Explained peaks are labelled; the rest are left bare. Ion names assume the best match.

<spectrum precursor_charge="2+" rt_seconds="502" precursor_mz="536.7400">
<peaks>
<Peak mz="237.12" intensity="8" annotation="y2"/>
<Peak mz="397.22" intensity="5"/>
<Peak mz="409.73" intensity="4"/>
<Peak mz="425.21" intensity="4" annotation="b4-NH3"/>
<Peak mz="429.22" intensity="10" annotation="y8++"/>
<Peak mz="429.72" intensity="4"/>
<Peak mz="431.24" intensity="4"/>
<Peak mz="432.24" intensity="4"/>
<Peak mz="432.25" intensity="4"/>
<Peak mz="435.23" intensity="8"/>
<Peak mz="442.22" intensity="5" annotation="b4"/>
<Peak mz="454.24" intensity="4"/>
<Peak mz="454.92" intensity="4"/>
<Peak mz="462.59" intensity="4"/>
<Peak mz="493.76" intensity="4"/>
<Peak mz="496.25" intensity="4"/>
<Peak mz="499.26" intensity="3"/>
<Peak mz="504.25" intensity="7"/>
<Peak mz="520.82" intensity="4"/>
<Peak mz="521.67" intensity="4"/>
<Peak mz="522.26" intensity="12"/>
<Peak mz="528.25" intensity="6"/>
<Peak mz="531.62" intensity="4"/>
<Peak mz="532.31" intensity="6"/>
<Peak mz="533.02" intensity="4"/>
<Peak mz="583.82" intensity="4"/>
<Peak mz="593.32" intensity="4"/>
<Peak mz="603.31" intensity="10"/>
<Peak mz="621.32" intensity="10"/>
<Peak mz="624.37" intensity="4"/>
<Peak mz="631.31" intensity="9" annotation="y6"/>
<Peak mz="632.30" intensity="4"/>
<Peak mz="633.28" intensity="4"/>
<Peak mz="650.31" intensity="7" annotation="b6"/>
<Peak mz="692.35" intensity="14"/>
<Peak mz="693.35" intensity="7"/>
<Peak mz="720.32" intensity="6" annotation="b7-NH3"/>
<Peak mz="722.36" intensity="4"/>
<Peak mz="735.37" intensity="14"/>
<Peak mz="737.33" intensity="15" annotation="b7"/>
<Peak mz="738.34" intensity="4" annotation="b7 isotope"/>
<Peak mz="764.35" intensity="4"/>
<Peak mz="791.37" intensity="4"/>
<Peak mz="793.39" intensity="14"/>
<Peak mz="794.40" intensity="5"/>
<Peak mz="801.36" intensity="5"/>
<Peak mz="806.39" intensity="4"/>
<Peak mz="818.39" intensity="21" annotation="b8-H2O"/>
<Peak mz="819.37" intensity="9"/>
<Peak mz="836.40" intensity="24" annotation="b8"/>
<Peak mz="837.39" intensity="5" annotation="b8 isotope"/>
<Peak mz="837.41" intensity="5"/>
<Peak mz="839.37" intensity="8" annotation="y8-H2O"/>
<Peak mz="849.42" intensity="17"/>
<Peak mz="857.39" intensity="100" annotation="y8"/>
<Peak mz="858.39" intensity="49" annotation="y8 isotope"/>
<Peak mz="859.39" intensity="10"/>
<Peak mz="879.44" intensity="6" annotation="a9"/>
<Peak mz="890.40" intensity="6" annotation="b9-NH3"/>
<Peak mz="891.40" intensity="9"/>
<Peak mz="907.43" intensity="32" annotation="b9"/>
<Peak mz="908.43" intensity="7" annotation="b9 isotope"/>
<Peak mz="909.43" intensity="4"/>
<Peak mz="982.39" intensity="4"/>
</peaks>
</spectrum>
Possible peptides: {"TNPEHASVAM(ox)": "99%"}
Modified residues: oxidation on M10
Chemical formula: C43H69N13O17S
Matched intensity: 54%
Cleavages seen: 6 of 9
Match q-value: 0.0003
Protein: RNA-binding protein 3 (RBM3, P98179)
Position in protein: 55-64
Measured neutral mass: 1071.465 Da
Termini: one end was not made by the enzyme

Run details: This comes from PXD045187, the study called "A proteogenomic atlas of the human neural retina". The sample was obtained from Homo sapiens. Protease for the digest: chymotrypsin. MS/MS acquired on timsTOF Pro 2. Low-resolution MS/MS; allow 0.5 m/z on fragment masses.